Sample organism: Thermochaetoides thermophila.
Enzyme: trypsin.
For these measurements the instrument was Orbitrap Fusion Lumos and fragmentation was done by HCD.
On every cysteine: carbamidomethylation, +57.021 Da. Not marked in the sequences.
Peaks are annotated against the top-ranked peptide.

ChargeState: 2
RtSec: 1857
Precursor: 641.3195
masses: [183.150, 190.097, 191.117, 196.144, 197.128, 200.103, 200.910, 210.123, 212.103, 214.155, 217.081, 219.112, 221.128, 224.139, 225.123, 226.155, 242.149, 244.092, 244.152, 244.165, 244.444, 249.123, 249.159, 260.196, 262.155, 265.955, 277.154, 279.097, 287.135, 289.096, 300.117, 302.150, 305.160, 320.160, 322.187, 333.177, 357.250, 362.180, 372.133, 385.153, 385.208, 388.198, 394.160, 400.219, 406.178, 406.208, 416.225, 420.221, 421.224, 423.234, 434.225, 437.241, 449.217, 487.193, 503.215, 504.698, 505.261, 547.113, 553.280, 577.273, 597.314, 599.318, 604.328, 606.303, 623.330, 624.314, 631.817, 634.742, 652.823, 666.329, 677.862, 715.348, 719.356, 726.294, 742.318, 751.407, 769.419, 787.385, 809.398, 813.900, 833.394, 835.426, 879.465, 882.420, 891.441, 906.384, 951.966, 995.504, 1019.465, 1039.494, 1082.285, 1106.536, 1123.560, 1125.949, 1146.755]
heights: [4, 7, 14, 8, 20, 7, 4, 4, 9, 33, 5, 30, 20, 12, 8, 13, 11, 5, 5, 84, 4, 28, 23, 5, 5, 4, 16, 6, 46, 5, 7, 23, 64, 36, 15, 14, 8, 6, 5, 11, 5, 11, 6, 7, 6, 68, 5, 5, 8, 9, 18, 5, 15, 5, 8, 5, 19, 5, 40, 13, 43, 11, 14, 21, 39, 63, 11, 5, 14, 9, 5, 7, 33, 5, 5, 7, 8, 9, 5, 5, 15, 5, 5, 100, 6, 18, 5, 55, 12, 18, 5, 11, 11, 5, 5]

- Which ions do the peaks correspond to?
  y3 333.177
y4 434.225
y5 505.261
y6 604.328
y7 719.356
y8 882.420
y9 995.504
y10 1123.560
b3 287.135
b4 400.219
y10-NH3 1106.536
y10-H2O++ 553.280

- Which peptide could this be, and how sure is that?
  SAQIYDVATGEK (0.99)

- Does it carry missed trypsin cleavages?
  None were missed.

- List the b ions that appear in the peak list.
  b3 and b4.

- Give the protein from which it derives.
  Putative transcriptional repressor protein (CTHT_0070220, G0SHJ3, Chaetomium thermophilum), residues 335 to 346.

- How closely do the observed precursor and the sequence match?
  The m/z calculates to 641.3197, so the error is -0.3 ppm.